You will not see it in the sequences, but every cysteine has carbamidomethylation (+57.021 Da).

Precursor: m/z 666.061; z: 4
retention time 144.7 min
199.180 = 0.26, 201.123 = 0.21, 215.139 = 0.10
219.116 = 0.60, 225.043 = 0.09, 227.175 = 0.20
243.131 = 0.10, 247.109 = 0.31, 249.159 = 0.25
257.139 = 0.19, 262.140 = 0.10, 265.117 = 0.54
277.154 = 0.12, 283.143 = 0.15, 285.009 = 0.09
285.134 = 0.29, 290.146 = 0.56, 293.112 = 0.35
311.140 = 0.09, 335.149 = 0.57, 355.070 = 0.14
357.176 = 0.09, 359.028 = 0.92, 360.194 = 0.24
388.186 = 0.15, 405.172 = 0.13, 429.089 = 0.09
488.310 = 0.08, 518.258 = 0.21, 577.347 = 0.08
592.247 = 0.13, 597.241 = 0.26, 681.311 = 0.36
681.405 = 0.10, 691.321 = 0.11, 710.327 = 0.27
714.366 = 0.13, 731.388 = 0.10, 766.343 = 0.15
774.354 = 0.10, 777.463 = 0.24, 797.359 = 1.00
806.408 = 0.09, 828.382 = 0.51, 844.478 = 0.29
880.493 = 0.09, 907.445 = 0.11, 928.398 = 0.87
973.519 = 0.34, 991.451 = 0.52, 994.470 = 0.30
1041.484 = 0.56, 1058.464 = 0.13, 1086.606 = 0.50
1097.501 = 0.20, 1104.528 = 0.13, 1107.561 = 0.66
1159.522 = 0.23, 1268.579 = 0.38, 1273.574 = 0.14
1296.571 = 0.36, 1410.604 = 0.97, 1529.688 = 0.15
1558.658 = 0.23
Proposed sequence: HFGSYVTHETHNFIYFYLDDR (prob. 99%)
Mods: none
Formula: C125H165N31O35
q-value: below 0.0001
Protein: Dynein light chain (DLC, Q94758)
Location: 61-81
Species: Schistosoma mansoni
Neutral mass: 2660.215 Da
Explained peaks:
290.146 → y(2)
405.172 → y(3)
518.258 → y(4)
681.311 → y(5)
828.382 → y(6)
991.451 → y(7)
1104.528 → y(8)
285.134 → b(2)
592.247 → b(5)
691.321 → b(6)
1058.464 → b(9)
1159.522 → b(10)
1296.571 → b(11)
1410.604 → b(12)
774.354 → b(7)-H2O
257.139 → a(2)
1268.579 → a(11)

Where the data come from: The sample under study is from Schistosoma mansoni. Experimental condition: material: male posterior third (back end); time: adult, 45 days after mouse infection; sex: male. The sample was digested using trypsin.